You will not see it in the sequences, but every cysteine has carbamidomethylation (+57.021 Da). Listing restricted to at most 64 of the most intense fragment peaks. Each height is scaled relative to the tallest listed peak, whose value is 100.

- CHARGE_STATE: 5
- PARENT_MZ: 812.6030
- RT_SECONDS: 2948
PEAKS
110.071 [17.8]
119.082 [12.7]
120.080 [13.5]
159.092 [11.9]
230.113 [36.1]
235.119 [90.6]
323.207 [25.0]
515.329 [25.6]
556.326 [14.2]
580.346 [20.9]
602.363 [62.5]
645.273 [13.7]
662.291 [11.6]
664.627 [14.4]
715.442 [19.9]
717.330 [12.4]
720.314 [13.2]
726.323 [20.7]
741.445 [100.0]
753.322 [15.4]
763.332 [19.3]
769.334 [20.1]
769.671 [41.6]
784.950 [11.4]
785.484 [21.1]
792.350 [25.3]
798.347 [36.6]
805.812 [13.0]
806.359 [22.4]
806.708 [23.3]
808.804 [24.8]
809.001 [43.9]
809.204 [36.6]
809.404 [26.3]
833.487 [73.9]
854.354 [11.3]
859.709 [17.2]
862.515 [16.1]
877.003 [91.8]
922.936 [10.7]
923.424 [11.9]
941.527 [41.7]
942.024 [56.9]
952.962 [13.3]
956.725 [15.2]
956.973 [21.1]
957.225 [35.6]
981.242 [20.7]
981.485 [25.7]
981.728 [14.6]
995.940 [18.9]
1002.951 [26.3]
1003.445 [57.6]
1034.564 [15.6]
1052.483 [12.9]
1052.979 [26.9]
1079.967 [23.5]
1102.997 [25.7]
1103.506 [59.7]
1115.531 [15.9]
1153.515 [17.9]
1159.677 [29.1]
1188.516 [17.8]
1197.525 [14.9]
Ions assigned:
515.329 → y5
602.363 → y6 +S
715.442 → y7 +I
862.515 → y8 +F
1159.677 → y11 +PTV
580.346 → y11++
741.445 → y14++ +PPK
833.487 → y16++ +PS
877.003 → y17++ +S
941.527 → y18++ +E
1034.564 → y19++ +W
235.119 → b2 +HP
645.273 → b6
995.940 → b17++
726.323 → b18+++ +W
769.334 → b19+++ +E
798.347 → b20+++ +S
859.709 → b22+++ +PS
1079.967 → b18-H2O++
1188.516 → b20-NH3++
808.804 → parent-H2O^5
809.001 → parent-NH3^5
323.207 → internal PPK
110.071 → Imm-H
120.080 → Imm-F
159.092 → Imm-W
769.671 → b19+++ 13C
809.204 → parent-NH3^5 13C
809.404 → parent-NH3^5 13C2
942.024 → y18++ 13C
Peptide: HPHTGDTKEEKDKDDQEWESPSPPKPTVFISGVIAR isolated at M+1
Match confidence: very likely, 90%
Modifications: none
Calculated mass: 4056.9817 Da
Intensity explained: 60%
Protein match: Death-associated protein 1 (DAP, P51397)
Taxon: Homo sapiens
Measured neutral mass: 4057.979 Da (M+1 peak)

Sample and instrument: Sample origin: Homo sapiens. The sample was digested using trypsin. The spectra were recorded with HCD fragmentation.